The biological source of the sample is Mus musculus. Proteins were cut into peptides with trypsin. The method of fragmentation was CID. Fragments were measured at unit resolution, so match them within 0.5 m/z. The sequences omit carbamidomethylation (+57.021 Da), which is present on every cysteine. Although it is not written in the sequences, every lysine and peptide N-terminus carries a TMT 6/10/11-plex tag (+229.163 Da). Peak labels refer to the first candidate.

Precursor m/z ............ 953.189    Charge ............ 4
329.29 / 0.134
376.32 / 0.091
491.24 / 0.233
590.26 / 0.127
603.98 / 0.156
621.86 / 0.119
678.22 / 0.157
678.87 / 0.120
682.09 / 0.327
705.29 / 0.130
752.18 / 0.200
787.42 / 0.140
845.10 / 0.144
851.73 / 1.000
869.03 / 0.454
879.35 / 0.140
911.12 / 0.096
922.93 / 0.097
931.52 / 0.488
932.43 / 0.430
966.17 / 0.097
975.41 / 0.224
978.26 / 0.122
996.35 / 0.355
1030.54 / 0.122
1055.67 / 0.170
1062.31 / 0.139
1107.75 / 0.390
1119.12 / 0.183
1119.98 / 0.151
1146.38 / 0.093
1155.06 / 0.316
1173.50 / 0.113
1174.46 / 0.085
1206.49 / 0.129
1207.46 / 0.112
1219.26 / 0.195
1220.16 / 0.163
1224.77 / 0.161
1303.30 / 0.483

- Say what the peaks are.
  {"y1 +K": 376.32, "y2 +D": 491.24, "y3 +V": 590.26, "y4 +D": 705.29, "y6 +SS": 879.35, "y9 +PTE": 1206.49, "y9^2+": 603.98, "y10^2+ +R": 682.09, "y13^2+ +PNQ": 851.73, "y14^2+ +C": 931.52, "y15^2+ +E": 996.35, "y17^2+ +DM": 1119.12, "y19^2+ +EA": 1219.26, "b1 +V": 329.29, "b9": 1173.50, "b13^2+": 787.42, "b16^2+ +DME": 975.41, "b20^2+": 1224.77, "y24^3+ or b16-H2O^2+": 966.17, "b9 isotope": 1174.46, "y9 isotope": 1207.46}

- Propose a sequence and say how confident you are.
  VPTEEEDGSSLEADMECPNQRPTESSDVDK (0.99)

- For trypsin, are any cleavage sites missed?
  None.